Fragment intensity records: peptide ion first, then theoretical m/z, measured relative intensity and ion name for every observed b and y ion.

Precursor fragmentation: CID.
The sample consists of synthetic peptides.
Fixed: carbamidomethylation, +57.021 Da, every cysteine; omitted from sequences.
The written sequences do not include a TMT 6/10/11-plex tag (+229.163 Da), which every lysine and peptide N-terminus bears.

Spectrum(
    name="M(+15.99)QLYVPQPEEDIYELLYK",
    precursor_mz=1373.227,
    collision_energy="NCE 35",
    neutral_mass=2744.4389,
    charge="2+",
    mz=[539.339,618.348,652.423,765.507,781.412,820.935,880.480,894.550,1057.613,1105.591,1170.697,1285.724,1331.687,1414.767,1575.756,1640.862,1865.973,1965.042,1980.946],
    height=[3,5,5,5,23,3,36,8,3,10,15,3,8,3,5,21,100,13,3],
    ann=["y(2)","b(3)","y(3)","y(4)","b(4)","y(11)++","b(5)","y(5)","y(6)","b(7)","y(7)","y(8)","b(9)","y(9)","b(11)","y(11)","y(13)","y(14)","b(14)"]
)

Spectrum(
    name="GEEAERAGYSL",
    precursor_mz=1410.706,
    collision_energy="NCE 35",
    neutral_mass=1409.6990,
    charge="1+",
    mz=[416.234,545.277,616.314,666.357,745.357,795.400,866.437,901.458,972.495,995.479,1029.516,1124.522,1192.580,1279.612],
    height=[7,24,19,77,33,8,96,38,8,100,10,7,21,37],
    ann=["b(2)","b(3)","b(4)","y(6)","b(5)","y(7)","y(8)","b(6)","b(7)","y(9)","b(8)","y(10)","b(9)","b(10)"]
)

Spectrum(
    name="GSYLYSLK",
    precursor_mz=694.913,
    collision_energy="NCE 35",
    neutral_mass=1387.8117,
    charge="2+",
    mz=[287.192,374.224,376.276,489.360,508.305,537.287,551.821,576.392,650.371,739.455,813.434,852.539,900.466,1013.551,1015.603,1102.635],
    height=[14,27,67,45,2,71,2,74,93,100,60,71,56,25,25,18],
    ann=["b(1)","b(2)","y(1)","y(2)","y(6)++","b(3)","y(7)++","y(3)","b(4)","y(4)","b(5)","y(5)","b(6)","b(7)","y(6)","y(7)"]
)

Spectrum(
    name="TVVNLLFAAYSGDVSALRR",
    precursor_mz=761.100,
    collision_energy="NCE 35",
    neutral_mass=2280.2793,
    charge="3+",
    mz=[301.690,331.220,351.224,408.738,430.286,437.249,444.304,480.765,515.341,529.355,562.296,597.815,602.373,633.333,643.398,701.442,706.868,756.482,816.469,819.952,869.566,873.490,876.973,926.507,960.522,976.041,1016.634,1054.091,1087.671,1123.585,1158.708,1194.623,1265.660,1321.772,1408.804,1412.728,1580.852],
    height=[4,8,100,3,8,2,1,4,5,10,10,5,11,11,60,20,11,1,3,3,50,6,11,25,11,26,14,39,14,4,12,3,4,3,2,2,33],
    ann=["y(5)++","y(2)","y(6)++","y(7)++","b(2)","y(8)++","y(3)","y(9)++","y(4)","b(3)","y(10)++","y(11)++","y(5)","y(12)++","b(4)","y(6)","y(13)++","b(5)","y(7)","y(15)++","b(6)","y(8)","y(16)++","y(17)++","y(9)","y(18)++","b(7)","b(18)++","b(8)","y(10)","b(9)","y(11)","y(12)","b(10)","b(11)","y(13)","b(13)"]
)

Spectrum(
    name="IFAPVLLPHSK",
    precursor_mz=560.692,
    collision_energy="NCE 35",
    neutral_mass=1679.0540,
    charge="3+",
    mz=[300.687,343.254,349.213,376.276,405.755,462.297,463.308,490.323,595.877,600.367,609.384,652.900,669.411,697.419,757.481,810.503,870.565,983.649],
    height=[22,5,100,18,4,6,43,15,3,17,9,9,4,80,31,2,38,46],
    ann=["y(3)++","b(1)","y(4)++","y(1)","y(5)++","y(6)++","y(2)","b(2)","y(9)++","y(3)","b(9)++","b(10)++","y(10)++","y(4)","b(5)","y(5)","b(6)","b(7)"]
)